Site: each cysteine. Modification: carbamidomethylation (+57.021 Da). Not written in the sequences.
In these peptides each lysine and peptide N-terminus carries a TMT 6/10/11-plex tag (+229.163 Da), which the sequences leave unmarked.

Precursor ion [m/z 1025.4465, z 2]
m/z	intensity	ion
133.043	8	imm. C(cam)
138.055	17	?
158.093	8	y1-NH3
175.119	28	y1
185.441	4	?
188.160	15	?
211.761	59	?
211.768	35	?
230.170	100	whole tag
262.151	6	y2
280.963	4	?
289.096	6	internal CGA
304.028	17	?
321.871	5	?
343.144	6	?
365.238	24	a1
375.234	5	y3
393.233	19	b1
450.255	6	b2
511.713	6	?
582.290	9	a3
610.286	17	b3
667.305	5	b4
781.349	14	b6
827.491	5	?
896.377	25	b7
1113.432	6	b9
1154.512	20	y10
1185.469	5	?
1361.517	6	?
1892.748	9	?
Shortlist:
* YGCGGGDCGACTVMISR, 0.99
Calculated mass: 2048.8739 Da
Error: +2.2 ppm
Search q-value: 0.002
Source protein: Aldehyde oxidase 3 (Aox3, G3X982)
Residues: 45-61
Species: Mus musculus
Observed mass: 2048.878 Da
Stretches of unproven order: C8-G9, A10-M14

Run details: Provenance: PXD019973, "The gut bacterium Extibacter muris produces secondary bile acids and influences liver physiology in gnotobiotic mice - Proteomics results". The sample was sourced from Mus musculus. Recorded for this sample: material: liver. Peptides were generated by digestion with trypsin. MS/MS acquired on Q Exactive HF.